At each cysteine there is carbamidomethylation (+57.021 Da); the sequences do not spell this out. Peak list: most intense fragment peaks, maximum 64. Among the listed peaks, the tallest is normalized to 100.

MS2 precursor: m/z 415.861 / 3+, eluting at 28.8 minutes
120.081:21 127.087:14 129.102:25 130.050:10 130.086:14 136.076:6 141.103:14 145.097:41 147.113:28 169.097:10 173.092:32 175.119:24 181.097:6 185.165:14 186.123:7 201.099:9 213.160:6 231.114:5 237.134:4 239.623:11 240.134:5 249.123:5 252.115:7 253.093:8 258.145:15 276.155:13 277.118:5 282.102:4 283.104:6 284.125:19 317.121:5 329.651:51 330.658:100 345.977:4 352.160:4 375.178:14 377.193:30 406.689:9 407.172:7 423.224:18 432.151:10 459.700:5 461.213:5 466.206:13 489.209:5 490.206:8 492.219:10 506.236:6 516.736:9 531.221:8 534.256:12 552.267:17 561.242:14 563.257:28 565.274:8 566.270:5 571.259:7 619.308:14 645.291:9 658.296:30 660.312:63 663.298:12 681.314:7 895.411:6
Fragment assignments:
y1	147.113
y2	276.155
y3	423.224
y4	552.267
y5	681.314
y7	895.411
y8^2	516.736
y9^2	566.270
b4	466.206
b5	565.274
y1-H2O	129.102
y1-NH3	130.086
y2-H2O	258.145
y4-H2O	534.256
y5-H2O	663.298
a2	186.123
int(VHD)	352.160
Imm-F	120.081
Match: NVHDVEEFEK (99%)
Mods: none
Formula: C54H80N14O20
Cleavages seen: 9 of 9
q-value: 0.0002
Taxon: Aspergillus oryzae

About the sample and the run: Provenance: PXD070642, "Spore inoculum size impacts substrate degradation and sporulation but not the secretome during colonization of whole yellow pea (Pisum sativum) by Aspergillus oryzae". Species listed for the study: Lathyrus oleraceus and Aspergillus oryzae RIB40. Conditions of this sample: material: aqueous extract of colonized pea; time: 7 days; medium: whole yellow pea (solid-state fermentation). Protein cleavage by trypsin. Acquisition was done on Orbitrap Exploris 480.